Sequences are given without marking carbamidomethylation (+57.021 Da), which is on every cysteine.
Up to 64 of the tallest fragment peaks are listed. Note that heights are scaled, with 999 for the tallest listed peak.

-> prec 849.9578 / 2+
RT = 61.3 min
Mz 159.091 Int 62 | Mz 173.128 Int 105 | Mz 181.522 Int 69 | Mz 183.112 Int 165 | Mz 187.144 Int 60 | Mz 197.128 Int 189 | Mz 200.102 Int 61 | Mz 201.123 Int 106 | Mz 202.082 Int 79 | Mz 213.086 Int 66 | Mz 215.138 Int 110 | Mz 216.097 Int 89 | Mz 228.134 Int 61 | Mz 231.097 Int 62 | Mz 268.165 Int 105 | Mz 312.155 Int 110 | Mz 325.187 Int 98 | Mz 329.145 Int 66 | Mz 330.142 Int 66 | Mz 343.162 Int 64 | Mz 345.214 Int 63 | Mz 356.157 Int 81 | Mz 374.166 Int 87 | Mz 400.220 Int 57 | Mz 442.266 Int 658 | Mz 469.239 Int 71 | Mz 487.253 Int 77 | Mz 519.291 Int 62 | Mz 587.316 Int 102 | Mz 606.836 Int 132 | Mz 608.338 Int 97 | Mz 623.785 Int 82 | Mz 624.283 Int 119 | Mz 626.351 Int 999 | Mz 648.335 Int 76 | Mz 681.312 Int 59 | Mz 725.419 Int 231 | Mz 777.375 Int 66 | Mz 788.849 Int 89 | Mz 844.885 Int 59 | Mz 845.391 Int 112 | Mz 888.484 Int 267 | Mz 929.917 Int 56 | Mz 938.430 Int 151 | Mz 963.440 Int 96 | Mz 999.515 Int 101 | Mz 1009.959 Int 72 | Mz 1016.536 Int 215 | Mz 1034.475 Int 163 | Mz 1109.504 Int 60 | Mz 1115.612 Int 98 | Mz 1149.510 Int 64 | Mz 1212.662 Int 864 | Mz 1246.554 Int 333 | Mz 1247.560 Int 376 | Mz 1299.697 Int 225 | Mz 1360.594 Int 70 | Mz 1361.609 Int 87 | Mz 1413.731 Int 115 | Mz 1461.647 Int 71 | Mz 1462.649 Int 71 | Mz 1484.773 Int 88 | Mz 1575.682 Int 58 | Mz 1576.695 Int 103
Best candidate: ITANSPVQYVPSPPTK, 99%
PTMs: none
Elemental formula: C77H123N19O24
Calculated mass: 1697.8988 Da
Protein match: Ubiquinol-cytochrome c reductase (TGME49_288750, A0A125YYJ5)
Organism: Toxoplasma gondii
Stretches of unproven order: I1-T2, P11-S12, P14-K16
Assignments:
Mz 159.091 Int 62 [?] | Mz 173.128 Int 105 [?] | Mz 181.522 Int 69 [?] | Mz 183.112 Int 165 [?] | Mz 187.144 Int 60 [a(2)] | Mz 197.128 Int 189 [b(2)-H2O] | Mz 200.102 Int 61 [?] | Mz 201.123 Int 106 [?] | Mz 202.082 Int 79 [internal NS] | Mz 213.086 Int 66 [?] | Mz 215.138 Int 110 [b(2)] | Mz 216.097 Int 89 [?] | Mz 228.134 Int 61 [internal VQ] | Mz 231.097 Int 62 [?] | Mz 268.165 Int 105 [b(3)-H2O] | Mz 312.155 Int 110 [?] | Mz 325.187 Int 98 [internal PVQ] | Mz 329.145 Int 66 [?] | Mz 330.142 Int 66 [?] | Mz 343.162 Int 64 [?] | Mz 345.214 Int 63 [y(3)] | Mz 356.157 Int 81 [?] | Mz 374.166 Int 87 [internal TANS] | Mz 400.220 Int 57 [b(4)] | Mz 442.266 Int 658 [y(4)] | Mz 469.239 Int 71 [b(5)-H2O] | Mz 487.253 Int 77 [b(5)] | Mz 519.291 Int 62 [?] | Mz 587.316 Int 102 [internal PVQYV] | Mz 606.836 Int 132 [y(11)++] | Mz 608.338 Int 97 [y(6)-H2O] | Mz 623.785 Int 82 [?] | Mz 624.283 Int 119 [?] | Mz 626.351 Int 999 [y(6)] | Mz 648.335 Int 76 [?] | Mz 681.312 Int 59 [?] | Mz 725.419 Int 231 [y(7)] | Mz 777.375 Int 66 [?] | Mz 788.849 Int 89 [?] | Mz 844.885 Int 59 [?] | Mz 845.391 Int 112 [?] | Mz 888.484 Int 267 [y(8)] | Mz 929.917 Int 56 [?] | Mz 938.430 Int 151 [?] | Mz 963.440 Int 96 [?] | Mz 999.515 Int 101 [y(9)-NH3] | Mz 1009.959 Int 72 [?] | Mz 1016.536 Int 215 [y(9)] | Mz 1034.475 Int 163 [?] | Mz 1109.504 Int 60 [?] | Mz 1115.612 Int 98 [y(10)] | Mz 1149.510 Int 64 [?] | Mz 1212.662 Int 864 [y(11)] | Mz 1246.554 Int 333 [?] | Mz 1247.560 Int 376 [?] | Mz 1299.697 Int 225 [y(12)] | Mz 1360.594 Int 70 [?] | Mz 1361.609 Int 87 [?] | Mz 1413.731 Int 115 [y(13)] | Mz 1461.647 Int 71 [?] | Mz 1462.649 Int 71 [?] | Mz 1484.773 Int 88 [y(14)] | Mz 1575.682 Int 58 [?] | Mz 1576.695 Int 103 [?]

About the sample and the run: The analysed material came from Toxoplasma gondii ME49. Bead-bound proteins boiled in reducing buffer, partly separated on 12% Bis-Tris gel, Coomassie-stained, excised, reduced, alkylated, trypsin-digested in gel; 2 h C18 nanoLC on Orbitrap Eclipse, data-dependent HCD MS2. Sample conditions: strain: ME49; extract: in-gel tryptic digest. Digestion protease: trypsin. What were the spectra measured on? Orbitrap Eclipse.